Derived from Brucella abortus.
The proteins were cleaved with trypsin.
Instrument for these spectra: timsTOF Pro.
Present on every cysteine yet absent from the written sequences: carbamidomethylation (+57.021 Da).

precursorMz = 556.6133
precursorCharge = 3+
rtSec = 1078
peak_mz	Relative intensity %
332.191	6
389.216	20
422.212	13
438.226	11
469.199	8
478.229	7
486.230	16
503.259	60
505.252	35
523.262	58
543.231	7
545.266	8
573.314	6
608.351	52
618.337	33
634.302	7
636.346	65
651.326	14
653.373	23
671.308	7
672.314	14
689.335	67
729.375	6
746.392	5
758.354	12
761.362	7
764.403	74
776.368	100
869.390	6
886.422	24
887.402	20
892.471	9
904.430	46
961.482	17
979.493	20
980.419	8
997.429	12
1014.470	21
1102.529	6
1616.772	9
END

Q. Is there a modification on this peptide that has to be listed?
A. Nope.

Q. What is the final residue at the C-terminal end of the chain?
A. Lysine, symbol K.

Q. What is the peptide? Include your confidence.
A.
#1 IGHGGTLQQSWNGNAK, probability 0.99

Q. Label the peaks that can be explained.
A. {"332.191": "y3", "389.216": "y4", "422.212": "b5", "438.226": "b9-NH3++", "486.230": "y5-NH3", "503.259": "y5", "505.252": "b6-H2O", "523.262": "b6", "608.351": "a7", "618.337": "b7-H2O", "636.346": "b7", "672.314": "y6-NH3", "689.335": "y6", "746.392": "b8-H2O", "758.354": "y7-H2O", "761.362": "b15++", "764.403": "b8", "776.368": "y7", "886.422": "y8-H2O", "887.402": "y8-NH3", "892.471": "b9", "904.430": "y8", "961.482": "b10-H2O", "979.493": "b10", "1014.470": "y9-H2O"}

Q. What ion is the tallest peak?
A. What appears at m/z 776.368 is y7, namely the last 7 residues (SWNGNAK), charge 1+.

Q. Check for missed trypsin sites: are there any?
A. No site was missed.

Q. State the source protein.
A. Hypothetical membrane protein (BruAb1_1285, F8WJS4), residues 104 to 119.

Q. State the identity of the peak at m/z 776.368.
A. The peak at m/z 776.368 is the ion y7, which here means the last 7 residues (SWNGNAK), charge 1+.